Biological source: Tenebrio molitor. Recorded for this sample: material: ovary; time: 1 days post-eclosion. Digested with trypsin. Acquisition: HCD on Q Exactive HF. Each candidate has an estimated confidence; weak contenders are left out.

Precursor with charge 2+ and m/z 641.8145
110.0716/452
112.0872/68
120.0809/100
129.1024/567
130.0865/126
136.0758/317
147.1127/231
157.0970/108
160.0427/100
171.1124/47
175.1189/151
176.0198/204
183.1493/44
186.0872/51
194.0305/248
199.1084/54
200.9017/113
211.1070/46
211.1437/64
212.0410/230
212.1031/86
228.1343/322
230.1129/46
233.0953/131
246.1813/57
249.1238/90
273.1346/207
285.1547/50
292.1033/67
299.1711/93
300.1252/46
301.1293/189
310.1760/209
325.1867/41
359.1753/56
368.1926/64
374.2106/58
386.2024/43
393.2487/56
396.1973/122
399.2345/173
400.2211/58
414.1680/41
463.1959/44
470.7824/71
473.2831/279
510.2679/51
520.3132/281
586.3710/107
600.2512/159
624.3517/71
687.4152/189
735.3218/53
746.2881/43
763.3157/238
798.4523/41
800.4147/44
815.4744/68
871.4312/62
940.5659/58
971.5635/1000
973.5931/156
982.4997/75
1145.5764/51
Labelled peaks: y_1 147.1127; y_2 310.1760; y_4 520.3132; y_8 982.4997; b_2 301.1293; b_5 600.2512; b_6 763.3157; y_1-H2O 129.1024; y_1-NH3 130.0865; b_6-NH3 746.2881; a_2 273.1346; a_6 735.3218; int. YNNA 463.1959; imm. H 110.0716; imm. Y 136.0758
Proposed sequence: HYNNAYPLYK
Confidence: 99%
Molecular formula: C61H83N15O16
Monoisotopic mass: 1281.6142 Da
Bond coverage: 5 of 9
Observed mass: 1281.614 Da